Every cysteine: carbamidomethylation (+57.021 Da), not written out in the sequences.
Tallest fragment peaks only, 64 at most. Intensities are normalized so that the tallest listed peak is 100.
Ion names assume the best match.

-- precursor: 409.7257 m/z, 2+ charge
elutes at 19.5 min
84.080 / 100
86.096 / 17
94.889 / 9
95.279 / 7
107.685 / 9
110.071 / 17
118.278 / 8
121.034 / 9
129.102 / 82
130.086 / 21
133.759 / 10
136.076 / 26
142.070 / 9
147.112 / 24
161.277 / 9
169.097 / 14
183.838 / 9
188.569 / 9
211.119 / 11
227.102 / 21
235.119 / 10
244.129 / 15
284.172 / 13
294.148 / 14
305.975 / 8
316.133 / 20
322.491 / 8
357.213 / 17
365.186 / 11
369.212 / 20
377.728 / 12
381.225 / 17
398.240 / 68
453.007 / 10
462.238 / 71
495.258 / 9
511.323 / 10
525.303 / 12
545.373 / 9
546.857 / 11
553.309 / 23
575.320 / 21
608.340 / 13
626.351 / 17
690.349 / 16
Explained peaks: 84.080 imm(K-NH3), 86.096 imm(L/I), 129.102 y1-H2O, 130.086 y1-NH3, 147.112 y1, 227.102 b2-NH3, 244.129 b2, 294.148 y2, 316.133 int(PAM[Oxidation]), 357.213 b3, 365.186 y3, 377.728 p-CH4SO 2+, 398.240 y4-CH4SO, 462.238 y4, 511.323 y5-CH4SO, 525.303 b5, 575.320 y5, 608.340 b6-CH4SO, 626.351 y6-CH4SO, 690.349 y6
Ranking:
* KDIPAM[Oxidation]K - 0.99
Modified residues: oxidation on M6
Elemental formula: C35H63N9O11S
Calculated monoisotopic mass: 817.4368 Da
Precursor mass error: +0.1 ppm
Cleavages seen: 6 of 6
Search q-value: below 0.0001
Precursor neutral mass: 817.437 Da

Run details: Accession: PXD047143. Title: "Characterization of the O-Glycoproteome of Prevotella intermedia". This one is from Prevotella intermedia ATCC 25611 = DSM 20706. The sample: strain: ATCC 25611. The enzyme used for digestion was trypsin. Spectra from Orbitrap Fusion Lumos.